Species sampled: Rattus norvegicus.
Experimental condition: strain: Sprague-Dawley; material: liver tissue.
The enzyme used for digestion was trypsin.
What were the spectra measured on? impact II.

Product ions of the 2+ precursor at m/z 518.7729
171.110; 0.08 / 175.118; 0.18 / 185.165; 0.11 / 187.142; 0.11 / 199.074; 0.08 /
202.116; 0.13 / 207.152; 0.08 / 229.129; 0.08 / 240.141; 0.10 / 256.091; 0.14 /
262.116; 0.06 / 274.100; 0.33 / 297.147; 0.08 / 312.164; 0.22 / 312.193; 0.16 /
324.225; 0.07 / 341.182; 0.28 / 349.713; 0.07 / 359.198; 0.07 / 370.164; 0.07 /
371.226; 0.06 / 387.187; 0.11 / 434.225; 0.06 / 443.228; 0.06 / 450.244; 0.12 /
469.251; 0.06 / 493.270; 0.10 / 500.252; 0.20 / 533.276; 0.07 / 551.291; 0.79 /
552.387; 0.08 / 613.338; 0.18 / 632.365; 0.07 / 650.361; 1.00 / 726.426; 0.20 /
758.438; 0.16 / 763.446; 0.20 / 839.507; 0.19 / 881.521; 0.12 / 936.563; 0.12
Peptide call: GDTLVTQFR
Match confidence: 99%
Alternative assignments: n/a
Modified residues: none
Theoretical neutral mass: 1035.5349 Da
Error: -3.5 ppm
Share of listed intensity explained: 46%
Cleavages seen: 5 of 8
From protein: Cadherin-related family member 5 (Cdhr5, Q9JIK1)
Stretches of unproven order: G1-T3, Q7-F8
Fragment assignments:
* 175.12 = y1+
* 256.09 = b3-H2O+
* 274.10 = b3+
* 387.19 = b4+
* 450.24 = y3+
* 533.28 = y4-H2O+
* 551.29 = y4+
* 650.36 = y5+
* 763.45 = y6+